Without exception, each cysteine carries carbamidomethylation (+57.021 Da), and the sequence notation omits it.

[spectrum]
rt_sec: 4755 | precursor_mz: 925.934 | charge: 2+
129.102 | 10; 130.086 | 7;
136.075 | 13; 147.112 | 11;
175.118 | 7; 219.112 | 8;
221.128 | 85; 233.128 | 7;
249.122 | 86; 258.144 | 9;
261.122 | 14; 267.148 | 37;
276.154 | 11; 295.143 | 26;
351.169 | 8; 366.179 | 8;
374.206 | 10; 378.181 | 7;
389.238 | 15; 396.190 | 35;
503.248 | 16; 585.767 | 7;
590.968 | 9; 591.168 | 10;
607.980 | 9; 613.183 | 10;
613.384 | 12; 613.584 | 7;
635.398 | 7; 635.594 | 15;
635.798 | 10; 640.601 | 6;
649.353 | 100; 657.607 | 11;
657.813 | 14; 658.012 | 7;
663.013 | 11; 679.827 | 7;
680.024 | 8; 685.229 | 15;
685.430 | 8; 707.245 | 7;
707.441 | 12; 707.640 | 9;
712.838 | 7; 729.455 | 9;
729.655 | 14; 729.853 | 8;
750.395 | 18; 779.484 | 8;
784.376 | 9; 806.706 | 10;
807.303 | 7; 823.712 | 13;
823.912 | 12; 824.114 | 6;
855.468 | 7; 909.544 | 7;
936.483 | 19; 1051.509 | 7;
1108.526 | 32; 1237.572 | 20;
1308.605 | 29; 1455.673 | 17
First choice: TFFFAEGDWTPYLEK
ID confidence: 99%
Modified residues: none
Formula: C91H119N17O25
Explained intensity: 66%
Precursor neutral mass: 1849.853 Da
Residues the ladder does not order: T1-F2, P11-Y12
Peak labels:
y1-18	129.102
y1-17	130.086
imm(Y)	136.075
y1	147.112
int FA	219.112
a2	221.128
int PY-28	233.128
b2	249.122
y2-18	258.144
int PY	261.122
int FF-28	267.148
y2	276.154
int FF	295.143
int FFA	366.179
int PYL	374.206
b3-18	378.181
y3	389.238
b3	396.190
int PYLE	503.248
y5	649.353
y6	750.395
y7	936.483
y8	1051.509
y9	1108.526
y10	1237.572
y11	1308.605
y12	1455.673

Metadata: Species: Moorella thermoacetica ATCC 39073. Proteolysis was carried out with trypsin. Peptides were fragmented with HCD and the spectra were recorded on Exactive Plus.